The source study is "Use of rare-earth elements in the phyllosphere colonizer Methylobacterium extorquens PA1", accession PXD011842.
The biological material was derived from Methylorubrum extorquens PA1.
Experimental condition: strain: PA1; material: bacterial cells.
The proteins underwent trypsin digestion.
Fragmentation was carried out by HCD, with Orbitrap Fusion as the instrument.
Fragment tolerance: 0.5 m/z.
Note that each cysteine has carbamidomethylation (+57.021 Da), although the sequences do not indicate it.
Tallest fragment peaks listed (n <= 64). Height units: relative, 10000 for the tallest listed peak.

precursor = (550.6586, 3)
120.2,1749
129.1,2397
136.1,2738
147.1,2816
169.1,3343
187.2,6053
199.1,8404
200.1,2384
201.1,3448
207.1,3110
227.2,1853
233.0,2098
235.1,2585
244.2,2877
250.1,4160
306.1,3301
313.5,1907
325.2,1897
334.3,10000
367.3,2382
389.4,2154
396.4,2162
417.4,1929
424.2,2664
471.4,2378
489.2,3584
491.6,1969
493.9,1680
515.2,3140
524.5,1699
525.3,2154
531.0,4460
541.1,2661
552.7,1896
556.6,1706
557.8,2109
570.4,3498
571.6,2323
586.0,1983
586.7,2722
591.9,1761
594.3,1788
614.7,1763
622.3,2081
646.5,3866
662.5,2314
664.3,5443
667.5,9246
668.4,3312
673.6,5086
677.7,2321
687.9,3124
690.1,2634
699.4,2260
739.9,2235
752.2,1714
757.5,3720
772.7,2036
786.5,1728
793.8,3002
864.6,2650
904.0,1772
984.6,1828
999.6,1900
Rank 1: LIAKDGTVGQPVAGVPK
Certainty: near certain, 99%
Next best: n/a
PTMs: none
Calculated monoisotopic mass: 1648.9512 Da
Precursor mass error: +1.7 ppm
Explained intensity: 29%
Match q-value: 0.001
Measured neutral mass: 1648.954 Da
Order taken from the database: A3-T7, V8-Q10, A13-V15
Peaks accounted for: 334.3 = y7^2; 667.5 = y7; 199.1 = a2; 570.4 = y6; 668.4 = y7 isotope; 244.2 = y2; 147.1 = y1; 541.1 = b11^2; 129.1 = y1-H2O; 471.4 = y5; 699.4 = b7; 325.2 = y3-H2O; 227.2 = b2